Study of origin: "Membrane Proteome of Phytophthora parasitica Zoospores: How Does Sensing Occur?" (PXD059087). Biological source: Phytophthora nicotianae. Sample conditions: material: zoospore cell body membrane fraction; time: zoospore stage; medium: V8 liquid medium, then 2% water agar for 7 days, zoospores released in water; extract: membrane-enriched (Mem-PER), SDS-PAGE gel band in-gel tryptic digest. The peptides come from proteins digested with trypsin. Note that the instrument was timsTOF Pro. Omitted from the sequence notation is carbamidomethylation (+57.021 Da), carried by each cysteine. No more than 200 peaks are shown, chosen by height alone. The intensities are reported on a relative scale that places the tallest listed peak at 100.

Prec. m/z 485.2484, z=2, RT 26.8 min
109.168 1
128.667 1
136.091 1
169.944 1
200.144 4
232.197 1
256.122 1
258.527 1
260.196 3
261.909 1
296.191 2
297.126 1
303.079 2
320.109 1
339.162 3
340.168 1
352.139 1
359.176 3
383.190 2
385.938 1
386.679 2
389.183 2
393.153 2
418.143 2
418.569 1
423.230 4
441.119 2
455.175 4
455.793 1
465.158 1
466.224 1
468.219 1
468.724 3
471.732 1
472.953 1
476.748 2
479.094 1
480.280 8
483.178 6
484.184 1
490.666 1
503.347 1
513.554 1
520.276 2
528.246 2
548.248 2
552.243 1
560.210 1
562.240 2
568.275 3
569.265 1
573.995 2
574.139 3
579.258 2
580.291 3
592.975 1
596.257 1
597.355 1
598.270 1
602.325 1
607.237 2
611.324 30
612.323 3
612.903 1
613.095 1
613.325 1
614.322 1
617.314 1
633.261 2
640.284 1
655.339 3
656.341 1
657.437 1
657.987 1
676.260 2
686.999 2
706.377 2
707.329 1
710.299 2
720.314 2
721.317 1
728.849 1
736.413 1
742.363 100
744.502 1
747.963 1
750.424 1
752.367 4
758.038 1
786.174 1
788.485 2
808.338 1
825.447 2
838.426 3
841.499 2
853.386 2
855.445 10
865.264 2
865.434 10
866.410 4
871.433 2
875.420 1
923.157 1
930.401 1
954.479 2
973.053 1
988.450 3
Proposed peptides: {"NIMMGYLK": "99%"}
Theoretical neutral mass: 968.4823 Da | Explained intensity: 53% | Cleavages seen: 5 of 7 | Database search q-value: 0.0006 | Order not shown by the fragments: G5-Y6, L7-K8
Marked peaks: y2 260.20, int. MMG 320.11, b3 359.18, y4 480.28, y5 611.32, y5 13C 612.32, y5 13C2 613.33, b6 710.30, y6 742.36, y7-NH3 838.43, y7 855.45